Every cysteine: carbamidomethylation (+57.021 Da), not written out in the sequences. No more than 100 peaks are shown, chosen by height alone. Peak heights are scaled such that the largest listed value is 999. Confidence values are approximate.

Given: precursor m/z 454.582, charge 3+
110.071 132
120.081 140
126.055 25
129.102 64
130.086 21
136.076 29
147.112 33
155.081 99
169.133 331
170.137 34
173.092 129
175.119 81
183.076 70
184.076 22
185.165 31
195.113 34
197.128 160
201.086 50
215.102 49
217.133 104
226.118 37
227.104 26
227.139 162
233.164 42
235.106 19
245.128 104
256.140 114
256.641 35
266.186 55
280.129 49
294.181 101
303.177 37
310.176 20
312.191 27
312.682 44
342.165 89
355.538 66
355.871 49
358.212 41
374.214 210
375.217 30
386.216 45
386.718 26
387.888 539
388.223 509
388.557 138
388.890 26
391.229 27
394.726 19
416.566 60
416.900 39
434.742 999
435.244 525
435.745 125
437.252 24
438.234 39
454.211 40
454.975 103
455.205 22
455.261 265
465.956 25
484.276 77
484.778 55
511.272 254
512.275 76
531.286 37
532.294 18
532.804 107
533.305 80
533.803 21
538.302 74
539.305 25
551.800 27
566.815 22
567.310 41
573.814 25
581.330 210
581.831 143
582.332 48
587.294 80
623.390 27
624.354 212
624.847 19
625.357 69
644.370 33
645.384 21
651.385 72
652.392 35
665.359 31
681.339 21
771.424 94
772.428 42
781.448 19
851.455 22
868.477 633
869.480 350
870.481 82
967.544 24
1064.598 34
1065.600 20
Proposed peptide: EAPPVPFLHAQR, high, 99%
Mods: none
Theoretical neutral mass: 1360.7252 Da
Share of listed intensity explained: 80%
Bonds covered: 10 of 11
Neutral mass: 1360.724 Da
Order not fixed by the main ion series: E1-A2
Fragment annotation: y1 175.12; y2 303.18; y3 374.21; y4 511.27; y4++ 256.14; y5 624.35; y5++ 312.68; y6 771.42; y6++ 386.22; y7 868.48; y7++ 434.74; y8 967.54; y8++ 484.28; y9 1064.60; y9++ 532.80; y9+++ 355.54; y10++ 581.33; y10+++ 387.89; b2 201.09; b2-H2O 183.08; b3-H2O 280.13; a2 173.09; int PV-CO 169.13; int PP 195.11; int PV 197.13; int PF-CO 217.13; int PF 245.13; int PPV 294.18; int PFL 358.21; int PPVPF 538.30; int PPVPFL 651.39; H immonium 110.07; F immonium 120.08; int PV-CO isotope 170.14; y4++ isotope 256.64; y9+++ isotope 355.87; y3 isotope 375.22; y6++ isotope 386.72; y10+++ isotope 388.22; y10+++ 2nd isotope 388.56; y10+++ 3rd isotope 388.89; y7++ isotope 435.24; y7++ 2nd isotope 435.75; y8++ isotope 484.78; y4 isotope 512.28; y9++ isotope 533.31; y9++ 2nd isotope 533.80; int PPVPF isotope 539.31; y10++ isotope 581.83; y10++ 2nd isotope 582.33; y5 isotope 625.36; int PPVPFL isotope 652.39; y6 isotope 772.43; y7 isotope 869.48; y7 2nd isotope 870.48; y9 isotope 1065.60

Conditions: The specimen is from Homo sapiens. Tandem mass spectra were obtained by HCD.